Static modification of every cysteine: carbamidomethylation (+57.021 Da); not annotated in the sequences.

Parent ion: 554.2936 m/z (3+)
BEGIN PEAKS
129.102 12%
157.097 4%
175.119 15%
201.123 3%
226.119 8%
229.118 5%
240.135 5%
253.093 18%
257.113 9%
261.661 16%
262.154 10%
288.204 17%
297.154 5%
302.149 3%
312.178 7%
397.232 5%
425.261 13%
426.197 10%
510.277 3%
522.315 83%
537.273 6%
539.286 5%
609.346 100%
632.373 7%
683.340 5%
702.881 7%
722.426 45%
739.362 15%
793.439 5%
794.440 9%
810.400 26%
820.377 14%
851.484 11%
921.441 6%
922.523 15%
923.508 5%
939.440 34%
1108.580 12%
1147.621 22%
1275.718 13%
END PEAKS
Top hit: [+27.9949]-DIEKPQAEISPIHR
Confidence: 90%
PTMs: formylation on the N-terminus
Elemental formula: C72H117N21O24
Bonds covered: 11 of 13
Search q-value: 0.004
Neutral mass: 1659.859 Da
Order not fixed by the main ion series: D1-I2, P5-Q6
Annotation:
175.12 y1
201.12 IS internal
226.12 PQ internal
229.12 a2
257.11 b2
261.66 y4++
297.15 PQA internal
312.18 y2
425.26 y3
426.20 PQAE internal
522.32 y4
539.29 PQAEI internal
609.35 y5
702.88 y12++
722.43 y6
739.36 b6
810.40 b7
939.44 b8
1147.62 y10
1275.72 y11

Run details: Species in the dataset: Spodoptera frugiperda and Trichoplusia ni. Sample conditions: strain: High Five; material: cells; extract: tryptic peptides, high pH reversed-phase prefractionated; method: MaxQuant Andromeda peak list, HCD FTMS. Digestion enzyme: trypsin. Multiply charged fragments may be listed at their singly charged m/z, since the data were charge-deconvoluted.